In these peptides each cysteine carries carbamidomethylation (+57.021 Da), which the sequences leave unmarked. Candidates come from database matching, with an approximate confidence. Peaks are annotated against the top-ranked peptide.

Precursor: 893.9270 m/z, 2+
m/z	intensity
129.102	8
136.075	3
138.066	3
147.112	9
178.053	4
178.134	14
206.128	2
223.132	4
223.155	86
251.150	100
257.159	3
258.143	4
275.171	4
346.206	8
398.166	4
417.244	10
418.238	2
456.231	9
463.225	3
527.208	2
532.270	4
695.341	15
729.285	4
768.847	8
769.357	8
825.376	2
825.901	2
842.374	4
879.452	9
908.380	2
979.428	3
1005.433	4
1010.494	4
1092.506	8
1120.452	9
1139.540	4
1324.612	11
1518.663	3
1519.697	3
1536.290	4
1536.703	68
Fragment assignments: 129.102 -> y1-H2O+, 136.075 -> Y immonium, 147.112 -> y1+, 223.155 -> a2+, 251.150 -> b2+, 257.159 -> y2-H2O+, 258.143 -> y2-NH3+, 275.171 -> y2+, 346.206 -> y3+, 398.166 -> int PDGQ, 417.244 -> y4+, 463.225 -> b4+, 527.208 -> int PDGQE, 532.270 -> y5+, 695.341 -> y6+, 768.847 -> y14++, 879.452 -> y8+, 908.380 -> b8+, 979.428 -> b9+, 1010.494 -> y9+, 1092.506 -> b10+, 1139.540 -> y10+, 1324.612 -> y12+, 1518.663 -> y14-H2O+, 1536.703 -> y14+
Suggested sequence: HLPDGQEMAIYDAAQK
Reliability: firm
Alternatives: n/a
Modified residues: none
Theoretical neutral mass: 1785.8356 Da
Precursor error: +2.2 ppm
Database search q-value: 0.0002
Protein match: Aconitate hydratase A (acnA, Q0RP21)
Protein positions: 782-797
Neutral mass: 1785.839 Da

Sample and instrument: Sample species: Frankia alni. Digestion of the proteins employed trypsin. The instrument was Q Exactive HF.